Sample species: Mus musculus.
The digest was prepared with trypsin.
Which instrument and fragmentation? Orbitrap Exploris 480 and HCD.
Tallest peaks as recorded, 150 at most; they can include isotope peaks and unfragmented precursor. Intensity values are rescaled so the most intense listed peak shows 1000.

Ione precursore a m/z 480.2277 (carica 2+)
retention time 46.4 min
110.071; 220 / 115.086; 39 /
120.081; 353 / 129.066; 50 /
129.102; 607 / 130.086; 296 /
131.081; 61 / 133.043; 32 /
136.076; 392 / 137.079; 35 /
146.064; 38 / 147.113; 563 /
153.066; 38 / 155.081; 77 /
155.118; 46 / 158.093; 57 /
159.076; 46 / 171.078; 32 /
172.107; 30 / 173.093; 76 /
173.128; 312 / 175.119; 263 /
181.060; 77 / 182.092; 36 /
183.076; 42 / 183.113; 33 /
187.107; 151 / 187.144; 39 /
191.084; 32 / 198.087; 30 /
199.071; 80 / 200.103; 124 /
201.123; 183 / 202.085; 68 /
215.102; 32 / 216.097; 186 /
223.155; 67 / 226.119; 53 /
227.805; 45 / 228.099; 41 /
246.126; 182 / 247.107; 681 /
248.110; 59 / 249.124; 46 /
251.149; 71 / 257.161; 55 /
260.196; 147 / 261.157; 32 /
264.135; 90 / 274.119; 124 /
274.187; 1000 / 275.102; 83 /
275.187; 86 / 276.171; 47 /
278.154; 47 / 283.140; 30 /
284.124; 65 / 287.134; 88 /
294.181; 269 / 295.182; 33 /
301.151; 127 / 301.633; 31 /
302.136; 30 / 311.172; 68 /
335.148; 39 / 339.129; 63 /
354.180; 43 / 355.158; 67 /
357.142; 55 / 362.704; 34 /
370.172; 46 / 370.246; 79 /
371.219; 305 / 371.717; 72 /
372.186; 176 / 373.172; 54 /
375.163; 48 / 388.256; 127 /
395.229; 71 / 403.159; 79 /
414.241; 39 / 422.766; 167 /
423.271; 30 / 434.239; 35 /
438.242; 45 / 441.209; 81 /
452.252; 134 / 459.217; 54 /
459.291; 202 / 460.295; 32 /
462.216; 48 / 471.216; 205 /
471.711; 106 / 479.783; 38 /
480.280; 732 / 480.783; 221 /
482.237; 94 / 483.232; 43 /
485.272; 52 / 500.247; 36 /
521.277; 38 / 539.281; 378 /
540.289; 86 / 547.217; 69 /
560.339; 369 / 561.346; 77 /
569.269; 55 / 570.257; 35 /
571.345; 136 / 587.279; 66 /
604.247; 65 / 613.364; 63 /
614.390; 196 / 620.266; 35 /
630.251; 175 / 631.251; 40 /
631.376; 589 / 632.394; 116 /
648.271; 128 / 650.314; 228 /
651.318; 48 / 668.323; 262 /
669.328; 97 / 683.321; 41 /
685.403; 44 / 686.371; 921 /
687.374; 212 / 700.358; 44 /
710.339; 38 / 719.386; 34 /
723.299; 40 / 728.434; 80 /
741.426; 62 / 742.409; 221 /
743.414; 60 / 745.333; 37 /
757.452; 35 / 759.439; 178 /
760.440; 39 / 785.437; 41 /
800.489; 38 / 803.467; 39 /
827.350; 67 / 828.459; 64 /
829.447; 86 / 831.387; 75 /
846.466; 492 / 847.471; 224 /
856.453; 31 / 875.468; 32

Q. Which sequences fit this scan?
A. QYESGTFK, probability 0.99

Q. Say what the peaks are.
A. 120.081 = imm F | 129.102 = y1-H2O | 130.086 = y1-NH3 | 136.076 = imm Y | 137.079 = imm Y isotope | 147.113 = y1 | 264.135 = a2 | 274.119 = b2-H2O | 275.102 = b2-NH3 | 276.171 = y2-H2O | 294.181 = y2 | 295.182 = y2 isotope | 395.229 = y3 | 403.159 = b3-H2O | 434.239 = y4-H2O | 452.252 = y4 | 471.711 = p-NH3^2 | 539.281 = y5 | 540.289 = y5 isotope | 547.217 = b5-H2O | 650.314 = y6-H2O | 651.318 = y6-H2O isotope | 668.323 = y6 | 669.328 = y6 isotope | 831.387 = y7